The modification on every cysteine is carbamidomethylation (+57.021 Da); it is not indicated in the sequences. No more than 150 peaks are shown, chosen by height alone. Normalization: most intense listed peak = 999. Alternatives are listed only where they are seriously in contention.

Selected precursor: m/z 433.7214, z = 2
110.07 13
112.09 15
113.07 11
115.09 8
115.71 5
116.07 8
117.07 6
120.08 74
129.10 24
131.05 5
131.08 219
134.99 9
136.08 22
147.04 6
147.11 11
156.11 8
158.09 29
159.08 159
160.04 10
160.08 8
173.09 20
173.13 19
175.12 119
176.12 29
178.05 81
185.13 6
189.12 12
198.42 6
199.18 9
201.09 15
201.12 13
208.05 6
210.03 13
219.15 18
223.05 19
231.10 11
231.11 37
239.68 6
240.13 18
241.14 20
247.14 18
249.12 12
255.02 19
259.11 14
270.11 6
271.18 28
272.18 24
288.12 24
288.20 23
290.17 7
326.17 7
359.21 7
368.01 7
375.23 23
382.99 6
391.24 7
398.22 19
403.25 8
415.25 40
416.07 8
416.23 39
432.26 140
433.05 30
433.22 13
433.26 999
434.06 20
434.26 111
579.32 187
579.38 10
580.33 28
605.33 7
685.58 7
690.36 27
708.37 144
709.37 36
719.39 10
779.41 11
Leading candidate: SAEFGSLR - very high, 99%
Calculated monoisotopic mass: 865.4294 Da
Error: -1.3 ppm
Intensity explained: 39%
Cleavages seen: 6 of 7
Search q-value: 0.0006
Measured neutral mass: 865.428 Da
Residues whose order the peaks leave open: F4-G5
Peak labels: 131.08 -> a2, 579.32 -> y5, 159.08 -> b2, 708.37 -> y6, 175.12 -> y1, 120.08 -> immonium F, 709.37 -> y6 13C, 158.09 -> y1-NH3, 176.12 -> y1 13C, 580.33 -> y5 13C, 271.18 -> y2-NH3, 690.36 -> y6-H2O, 288.12 -> b3, 375.23 -> y3, 288.20 -> y2, 173.09 -> internal AE-CO, 173.13 -> internal SL-CO, 201.09 -> internal AE, 112.09 -> immonium R-NH3, 201.12 -> internal SL, 779.41 -> y7, 160.08 -> b2 13C, 290.17 -> y5^2+, 270.11 -> b3-H2O

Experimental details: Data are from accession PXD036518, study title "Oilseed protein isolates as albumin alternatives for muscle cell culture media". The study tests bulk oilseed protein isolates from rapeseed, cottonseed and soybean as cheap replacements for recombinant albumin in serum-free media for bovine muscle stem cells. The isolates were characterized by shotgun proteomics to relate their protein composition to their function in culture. Proteins were subjected to digestion with trypsin. Acquisition: HCD on Orbitrap Exploris 480.